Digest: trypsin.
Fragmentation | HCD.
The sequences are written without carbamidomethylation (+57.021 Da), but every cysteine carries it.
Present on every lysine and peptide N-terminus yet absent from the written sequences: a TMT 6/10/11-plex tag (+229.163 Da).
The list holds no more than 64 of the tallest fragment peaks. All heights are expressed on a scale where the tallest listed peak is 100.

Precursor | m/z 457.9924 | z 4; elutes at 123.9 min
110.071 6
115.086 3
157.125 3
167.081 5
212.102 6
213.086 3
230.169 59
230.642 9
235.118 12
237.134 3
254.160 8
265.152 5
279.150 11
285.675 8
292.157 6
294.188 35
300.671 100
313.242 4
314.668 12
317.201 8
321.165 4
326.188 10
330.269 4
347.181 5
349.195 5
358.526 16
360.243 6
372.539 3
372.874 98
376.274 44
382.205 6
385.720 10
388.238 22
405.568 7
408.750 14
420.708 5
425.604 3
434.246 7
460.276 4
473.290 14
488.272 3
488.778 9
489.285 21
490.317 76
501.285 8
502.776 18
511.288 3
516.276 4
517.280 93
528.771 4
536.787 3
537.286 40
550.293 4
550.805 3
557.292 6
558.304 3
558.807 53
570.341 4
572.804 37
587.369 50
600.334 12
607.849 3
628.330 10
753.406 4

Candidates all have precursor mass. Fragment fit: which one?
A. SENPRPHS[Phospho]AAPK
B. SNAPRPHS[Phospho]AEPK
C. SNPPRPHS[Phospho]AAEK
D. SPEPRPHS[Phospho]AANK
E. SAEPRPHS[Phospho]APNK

E = SAEPRPHS[Phospho]APNK. Match counts for b and y ions: 2 for A, 3 for B, 2 for C, 3 for D and 10 for E.

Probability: 99%
Fragment annotation: 376.274 [y1], 490.317 [y2], 587.369 [y3], 294.188 [y3^2+], 317.201 [b1], 388.238 [b2], 517.280 [b3], 385.720 [b5^2+], 434.246 [b6^2+], 502.776 [b7^2+], 473.290 [y2-17], 570.341 [y3-17], 285.675 [y3-17^2+], 607.849 [y9-98^2+], 753.406 [b5-17], 537.286 [b8-98^2+], 572.804 [b9-98^2+], 360.243 [a2], 489.285 [a3], 212.102 [int(PN)], 235.118 [int(PH)], 254.160 [int(PR)], 488.272 [int(PRPH)], 110.071 [Imm-H], 230.169 [tag ion]